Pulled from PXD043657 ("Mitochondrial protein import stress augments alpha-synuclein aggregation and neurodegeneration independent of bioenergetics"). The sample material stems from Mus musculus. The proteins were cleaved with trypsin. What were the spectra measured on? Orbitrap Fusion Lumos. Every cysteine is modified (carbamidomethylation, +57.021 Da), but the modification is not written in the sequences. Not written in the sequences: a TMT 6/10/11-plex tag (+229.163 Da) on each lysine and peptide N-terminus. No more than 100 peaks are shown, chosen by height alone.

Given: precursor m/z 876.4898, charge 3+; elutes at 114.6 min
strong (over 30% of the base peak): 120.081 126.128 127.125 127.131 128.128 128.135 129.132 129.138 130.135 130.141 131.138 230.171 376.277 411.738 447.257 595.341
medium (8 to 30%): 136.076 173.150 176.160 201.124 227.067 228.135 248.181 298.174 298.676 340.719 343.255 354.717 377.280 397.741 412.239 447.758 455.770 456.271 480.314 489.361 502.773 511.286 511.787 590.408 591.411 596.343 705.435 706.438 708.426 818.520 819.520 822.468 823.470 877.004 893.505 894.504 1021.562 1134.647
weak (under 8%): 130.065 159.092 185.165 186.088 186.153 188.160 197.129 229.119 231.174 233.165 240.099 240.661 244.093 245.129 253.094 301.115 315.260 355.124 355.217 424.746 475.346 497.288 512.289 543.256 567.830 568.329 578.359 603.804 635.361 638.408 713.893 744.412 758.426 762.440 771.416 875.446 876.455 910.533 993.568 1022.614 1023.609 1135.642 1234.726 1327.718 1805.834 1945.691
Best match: LHDINAQLVEDQGFLDTLK 99%
PTMs: only the fixed ones; Formula: C112[13C]8H193N27[15N]2O36; Theoretical neutral mass: 2626.4372 Da; Precursor error: +3.9 ppm; Intensity explained: 83%; Bonds covered: 14 of 18; From protein: AP-1 complex subunit beta-1 (Ap1b1, O35643); Protein positions: 148-166; Residues whose order the peaks leave open: V9-Q12, G13-F14
Fragment annotation:
230.171	tag ion
376.277	y1
130.141	reporter ion
127.131	reporter ion
131.138	reporter ion
128.135	reporter ion
411.738	b5++
129.132	reporter ion
130.135	reporter ion
129.138	reporter ion
127.125	reporter ion
595.341	b3
126.128	reporter ion
447.257	b6++
128.128	reporter ion
120.081	immonium F
590.408	y3
511.286	b7++
893.505	b6
489.361	y2
298.174	b3++
412.239	b5++ isotope
447.758	b6++ isotope
343.255	b1
822.468	b5
708.426	b4
705.435	y4
1021.562	b7
511.787	b7++ isotope
894.504	b6 isotope
480.314	b2
596.343	b3 isotope
818.520	y5
823.470	b5 isotope
228.135	internal-IN
591.411	y3 isotope
706.438	y4 isotope
354.717	b4++
201.124	internal-DI-CO
377.280	y1 isotope
1134.647	b8
502.773	b7-NH3++
819.520	y5 isotope
298.676	b3++ isotope
231.174	tag ion isotope
240.661	b2++
315.260	a1
244.093	internal-DQ
1022.614	y7
993.568	a7
301.115	internal-DQG
1023.609	y7 isotope
1135.642	b8 isotope
186.088	internal-NA
253.094	internal-HD
512.289	b7++ 2nd isotope
567.830	b8++
229.119	internal-DI
355.217	b4++ isotope
568.329	b8++ isotope